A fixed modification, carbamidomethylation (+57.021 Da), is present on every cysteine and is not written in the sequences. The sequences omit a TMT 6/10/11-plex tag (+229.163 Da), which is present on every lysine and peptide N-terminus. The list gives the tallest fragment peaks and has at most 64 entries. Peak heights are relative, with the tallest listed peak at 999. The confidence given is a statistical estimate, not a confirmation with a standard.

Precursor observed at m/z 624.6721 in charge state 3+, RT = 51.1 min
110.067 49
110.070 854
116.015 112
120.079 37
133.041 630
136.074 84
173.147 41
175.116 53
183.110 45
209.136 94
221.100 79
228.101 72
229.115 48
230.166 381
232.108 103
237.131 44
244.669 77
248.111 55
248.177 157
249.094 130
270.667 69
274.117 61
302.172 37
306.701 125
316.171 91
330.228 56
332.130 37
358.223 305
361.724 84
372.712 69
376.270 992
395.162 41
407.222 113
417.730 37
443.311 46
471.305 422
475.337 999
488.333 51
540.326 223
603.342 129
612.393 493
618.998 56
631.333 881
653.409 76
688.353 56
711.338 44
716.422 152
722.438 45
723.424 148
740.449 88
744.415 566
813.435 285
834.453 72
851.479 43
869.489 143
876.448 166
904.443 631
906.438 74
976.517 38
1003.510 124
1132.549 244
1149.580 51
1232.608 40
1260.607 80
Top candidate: QLCLCVEQHVK (99%)
Mods: only the fixed ones; Monoisotopic mass: 1871.0163 Da; Precursor error: -11.7 ppm; Share of listed intensity explained: 78%; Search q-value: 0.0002; Protein match: Microtubule-actin cross-linking factor 1, isoforms 1/2/3/4 (Macf1, Q9QXZ0); Species: Mus musculus; Measured neutral mass: 1870.994 Da; Residues the ladder does not order: none
Identified fragments: 376.270: y1, 475.337: y2, 612.393: y3, 306.701: y3^2, 740.449: y4, 869.489: y5, 358.223: b1, 471.305: b2, 631.333: b3, 744.415: b4, 904.443: b5, 1003.510: b6, 1132.549: b7, 1260.607: b8, 722.438: y4-H2O, 723.424: y4-NH3, 851.479: y5-H2O, 330.228: a1, 443.311: a2, 603.342: a3, 716.422: a4, 876.448: a5, 1232.608: a8, 618.998: p-NH3^3, 209.136: int(HV-CO), 229.115: int(VE), 237.131: int(HV), 274.117: int(LC), 395.162: int(EQH), 110.070: H immonium, 133.041: C(cam) immonium, 230.166: tag ion

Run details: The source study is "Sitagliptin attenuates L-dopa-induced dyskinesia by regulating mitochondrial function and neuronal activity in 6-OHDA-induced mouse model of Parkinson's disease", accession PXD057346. The sample was obtained from Mus musculus. Sample conditions: run type: fraction series; material: striatum; mixed conditions: vehicle + L-dopa and sitagliptin + L-dopa; fraction: fraction 07. enzyme=trypsin. Acquisition: HCD on Orbitrap Exploris 240.